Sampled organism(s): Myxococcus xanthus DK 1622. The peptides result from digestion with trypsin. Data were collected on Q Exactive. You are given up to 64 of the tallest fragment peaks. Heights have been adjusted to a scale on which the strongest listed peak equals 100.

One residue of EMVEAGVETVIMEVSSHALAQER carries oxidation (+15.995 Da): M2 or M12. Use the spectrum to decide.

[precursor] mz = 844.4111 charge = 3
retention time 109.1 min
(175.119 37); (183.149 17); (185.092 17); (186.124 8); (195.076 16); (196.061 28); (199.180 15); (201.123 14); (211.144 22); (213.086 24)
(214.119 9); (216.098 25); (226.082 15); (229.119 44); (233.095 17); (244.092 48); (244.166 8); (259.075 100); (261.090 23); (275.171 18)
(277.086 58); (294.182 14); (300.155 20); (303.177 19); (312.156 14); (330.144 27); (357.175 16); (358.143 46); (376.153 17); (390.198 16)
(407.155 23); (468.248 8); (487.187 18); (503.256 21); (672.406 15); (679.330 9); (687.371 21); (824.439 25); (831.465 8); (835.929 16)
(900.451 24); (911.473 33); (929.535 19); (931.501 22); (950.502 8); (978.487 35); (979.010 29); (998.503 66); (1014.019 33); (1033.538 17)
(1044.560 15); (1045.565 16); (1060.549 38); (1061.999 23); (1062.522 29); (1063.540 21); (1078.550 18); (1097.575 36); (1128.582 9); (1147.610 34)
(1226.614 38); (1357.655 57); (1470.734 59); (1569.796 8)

A fit to b2 at 277.086, y12 at 1357.655 and y13 at 1470.734 is obtained with M2 and not with M12. It is on M2, making the peptide EM(+15.99)VEAGVETVIMEVSSHALAQER.

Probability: 99%
Ion assignments: 259.08 = b2-H2O; 998.50 = y9; 1470.73 = y13; 277.09 = b2; 1357.66 = y12; 358.14 = b3-H2O; 229.12 = internal VE; 1226.61 = y11; 175.12 = y1; 1097.58 = y10; 978.49 = y18(2+); 1014.02 = y19(2+); 911.47 = y8; 824.44 = y7; 213.09 = b2-CH4SO; 900.45 = y16(2+); 261.09 = internal ME; 503.26 = y4; 687.37 = y6; 300.16 = internal VEA; 487.19 = b4-H2O; 376.15 = b3; 233.10 = internal ME-CO; 835.93 = y15(2+); 357.18 = internal VEAG; 312.16 = b3-CH4SO; 201.12 = internal TV; 679.33 = y12(2+); 1569.80 = y14